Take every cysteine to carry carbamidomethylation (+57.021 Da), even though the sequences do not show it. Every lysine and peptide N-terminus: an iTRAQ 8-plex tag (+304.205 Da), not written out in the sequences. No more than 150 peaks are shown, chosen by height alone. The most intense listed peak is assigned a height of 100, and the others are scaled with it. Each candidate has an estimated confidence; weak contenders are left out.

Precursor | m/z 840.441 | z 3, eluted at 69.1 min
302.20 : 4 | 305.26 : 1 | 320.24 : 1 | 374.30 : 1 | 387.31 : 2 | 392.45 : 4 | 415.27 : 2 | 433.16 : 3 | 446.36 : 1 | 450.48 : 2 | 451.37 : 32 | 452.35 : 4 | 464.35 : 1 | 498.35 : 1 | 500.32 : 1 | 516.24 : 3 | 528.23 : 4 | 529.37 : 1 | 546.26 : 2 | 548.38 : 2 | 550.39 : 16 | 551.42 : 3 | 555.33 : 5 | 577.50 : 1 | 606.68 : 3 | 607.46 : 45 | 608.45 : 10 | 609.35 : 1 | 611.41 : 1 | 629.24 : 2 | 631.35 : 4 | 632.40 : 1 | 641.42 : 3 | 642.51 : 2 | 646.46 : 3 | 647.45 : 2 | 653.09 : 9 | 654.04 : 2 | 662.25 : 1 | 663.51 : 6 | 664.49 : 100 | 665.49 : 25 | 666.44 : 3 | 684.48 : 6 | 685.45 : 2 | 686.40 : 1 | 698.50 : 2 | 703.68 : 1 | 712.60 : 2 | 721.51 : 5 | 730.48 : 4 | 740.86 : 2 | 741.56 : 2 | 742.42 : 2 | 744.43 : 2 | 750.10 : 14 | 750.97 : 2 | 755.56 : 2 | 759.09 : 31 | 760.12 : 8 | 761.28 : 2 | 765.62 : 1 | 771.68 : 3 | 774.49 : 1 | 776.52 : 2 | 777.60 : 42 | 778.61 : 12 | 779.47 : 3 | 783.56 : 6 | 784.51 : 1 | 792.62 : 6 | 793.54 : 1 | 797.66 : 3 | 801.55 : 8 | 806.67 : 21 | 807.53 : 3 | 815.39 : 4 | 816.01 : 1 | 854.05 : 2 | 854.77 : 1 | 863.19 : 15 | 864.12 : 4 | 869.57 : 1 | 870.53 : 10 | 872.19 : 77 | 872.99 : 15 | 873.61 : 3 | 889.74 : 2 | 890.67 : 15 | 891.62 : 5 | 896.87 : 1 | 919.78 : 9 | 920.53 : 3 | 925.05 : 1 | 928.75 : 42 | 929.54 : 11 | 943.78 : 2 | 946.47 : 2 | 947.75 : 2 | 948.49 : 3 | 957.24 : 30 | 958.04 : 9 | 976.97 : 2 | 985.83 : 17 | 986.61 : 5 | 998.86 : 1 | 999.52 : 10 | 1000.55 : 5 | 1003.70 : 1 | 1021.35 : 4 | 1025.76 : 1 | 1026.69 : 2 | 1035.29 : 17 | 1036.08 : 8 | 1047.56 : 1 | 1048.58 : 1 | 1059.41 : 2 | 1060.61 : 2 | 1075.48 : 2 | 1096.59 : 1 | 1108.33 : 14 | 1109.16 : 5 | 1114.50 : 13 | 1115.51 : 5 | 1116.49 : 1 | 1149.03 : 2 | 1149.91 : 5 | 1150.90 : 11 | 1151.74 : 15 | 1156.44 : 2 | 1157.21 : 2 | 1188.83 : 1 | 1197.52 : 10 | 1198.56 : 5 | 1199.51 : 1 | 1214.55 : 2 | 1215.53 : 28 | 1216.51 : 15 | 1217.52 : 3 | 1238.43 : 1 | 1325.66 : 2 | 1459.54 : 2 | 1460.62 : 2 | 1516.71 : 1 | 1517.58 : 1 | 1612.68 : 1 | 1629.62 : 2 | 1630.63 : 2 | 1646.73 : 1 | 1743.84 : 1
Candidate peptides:
- SYEGEEDTPM[Oxidation]GLLLGGVK, probability 0.99
Calculated mass: 2518.3086 Da | Share of listed intensity explained: 70% | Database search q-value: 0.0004 | Measured neutral mass: 2518.301 Da | Order not fixed by the main ion series: S1-Y2, P9-M10
Peak labels: 664.49 y4, 872.19 b13(2+), 607.46 y3, 777.60 y5, 928.75 b14(2+), 451.37 y1, 759.09 b11(2+), 957.24 b15(2+), 1215.53 b8, 665.49 y4+i, 806.67 b12-H2O(2+), 985.83 b16(2+) or y7-H2O, 1035.29 b17(2+), 550.39 y2, 1216.51 b8+i, 863.19 b13-H2O(2+), 890.67 y6, 750.10 b11-H2O(2+), 1114.50 b7, 778.61 y5+i, 870.53 b5, 999.52 b6, 608.45 y3+i, 1197.52 b8-H2O, 919.78 b14-H2O(2+), 653.09 y10(2+), 684.48 b3, 891.62 y6+i, 1115.51 b7+i, 555.33 b2, 1198.56 b8-H2O+i, 1000.55 b6+i, 452.35 y1+i, 730.48 b10(2+), 815.39 b12(2+), 551.42 y2+i, 873.61 y6-NH3, 646.46 y4-H2O, 741.56 b4, 685.45 b3+i

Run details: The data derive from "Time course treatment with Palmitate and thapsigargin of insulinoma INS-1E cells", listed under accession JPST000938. organism=Rattus rattus. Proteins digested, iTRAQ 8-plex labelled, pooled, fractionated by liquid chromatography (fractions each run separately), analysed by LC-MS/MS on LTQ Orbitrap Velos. Experimental condition: material: INS-1E insulinoma cells; strain: INS-1E. Proteins were subjected to digestion with trypsin. The spectra come from LTQ Orbitrap Velos, and fragmentation was by CID. Fragment tolerance: 0.5 m/z.